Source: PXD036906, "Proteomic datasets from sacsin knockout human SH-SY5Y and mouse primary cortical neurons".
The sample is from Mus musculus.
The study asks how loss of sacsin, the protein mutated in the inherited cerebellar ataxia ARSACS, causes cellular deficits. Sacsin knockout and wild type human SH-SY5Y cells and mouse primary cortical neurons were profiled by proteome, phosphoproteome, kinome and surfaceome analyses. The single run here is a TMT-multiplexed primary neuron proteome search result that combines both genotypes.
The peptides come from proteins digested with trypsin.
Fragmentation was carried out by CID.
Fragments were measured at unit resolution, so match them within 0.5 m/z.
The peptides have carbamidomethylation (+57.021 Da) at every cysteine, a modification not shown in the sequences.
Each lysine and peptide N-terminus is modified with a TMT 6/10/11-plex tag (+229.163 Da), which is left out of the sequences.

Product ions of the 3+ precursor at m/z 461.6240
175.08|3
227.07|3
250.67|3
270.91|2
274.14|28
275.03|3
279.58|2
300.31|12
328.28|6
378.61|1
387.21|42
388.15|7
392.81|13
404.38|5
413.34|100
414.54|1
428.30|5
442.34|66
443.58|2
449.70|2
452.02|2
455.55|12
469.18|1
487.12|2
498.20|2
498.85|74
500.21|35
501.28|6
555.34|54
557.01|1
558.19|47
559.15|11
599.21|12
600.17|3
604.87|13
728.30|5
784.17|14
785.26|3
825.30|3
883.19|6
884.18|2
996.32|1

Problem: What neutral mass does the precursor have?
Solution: 1381.850 Da [(m/z − 1.00728) × 3].

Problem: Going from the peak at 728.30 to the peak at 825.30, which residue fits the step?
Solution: With a residue mass of 97.05, proline (P) matches the gap of 97.00.

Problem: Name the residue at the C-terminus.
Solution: Arginine (R).

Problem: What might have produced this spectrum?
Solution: LGSAPEVLLVR (prob. 0.99)

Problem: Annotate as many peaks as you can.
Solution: 413.34: y7²⁺; 498.85: b8²⁺; 442.34: b7²⁺; 555.34: b9²⁺; 558.19: b4; 387.21: y3; 500.21: y4; 274.14: y2; 784.17: b6; 392.81: b6²⁺; 604.87: b10²⁺; 455.55: prec-H2O³⁺; 300.31: y5²⁺; 599.21: y5; 559.15: b4 iso1; 388.15: y3 iso1; 328.28: b5²⁺; 883.19: b7; 501.28: y4 iso1; 728.30: y6; 175.08: y1; 785.26: b6 iso1; 825.30: y7; 600.17: y5 iso1; 250.67: y4²⁺; 884.18: b7 iso1; 487.12: b3

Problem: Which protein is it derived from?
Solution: Tripartite motif-containing protein 3 (Trim3, Q9R1R2), residues 261 to 271.

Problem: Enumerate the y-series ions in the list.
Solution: y1, y2, y3, y4, y5, y6 and y7.

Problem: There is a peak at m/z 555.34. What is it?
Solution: The peak at m/z 555.34 belongs to b9²⁺, i.e. the first 9 residues (LGSAPEVLL), charge 2+.

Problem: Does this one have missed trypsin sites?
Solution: Count: 0.